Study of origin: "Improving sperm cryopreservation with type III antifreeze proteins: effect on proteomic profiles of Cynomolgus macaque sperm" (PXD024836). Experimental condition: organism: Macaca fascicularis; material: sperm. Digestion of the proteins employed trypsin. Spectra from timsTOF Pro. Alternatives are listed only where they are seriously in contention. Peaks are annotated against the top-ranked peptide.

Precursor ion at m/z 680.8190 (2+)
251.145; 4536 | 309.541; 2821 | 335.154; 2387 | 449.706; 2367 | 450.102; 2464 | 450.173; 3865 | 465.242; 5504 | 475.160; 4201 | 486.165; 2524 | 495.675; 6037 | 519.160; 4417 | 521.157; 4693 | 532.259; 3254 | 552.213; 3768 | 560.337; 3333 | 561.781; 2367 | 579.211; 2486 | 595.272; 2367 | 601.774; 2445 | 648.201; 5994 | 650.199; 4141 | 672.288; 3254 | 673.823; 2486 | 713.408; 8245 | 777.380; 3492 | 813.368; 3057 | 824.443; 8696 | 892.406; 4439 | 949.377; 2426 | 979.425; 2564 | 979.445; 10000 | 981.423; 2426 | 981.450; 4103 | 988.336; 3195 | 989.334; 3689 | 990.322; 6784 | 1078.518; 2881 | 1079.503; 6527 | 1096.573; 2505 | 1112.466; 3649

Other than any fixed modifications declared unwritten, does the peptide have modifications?
Yes - carbamidomethylation on C11.

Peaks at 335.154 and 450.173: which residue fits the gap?
A difference of 115.019 is observed; it matches aspartate (D), residue mass 115.027.

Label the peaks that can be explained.
335.154,y2 +C(cam)R
450.173,y3 +D
777.380,y6 +TLL
892.406,y7 +D
979.445,y8 +S
1078.518,y9 +V
595.272,y10-NH3++

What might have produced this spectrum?
GPQVSDTLLDC(cam)R (confident)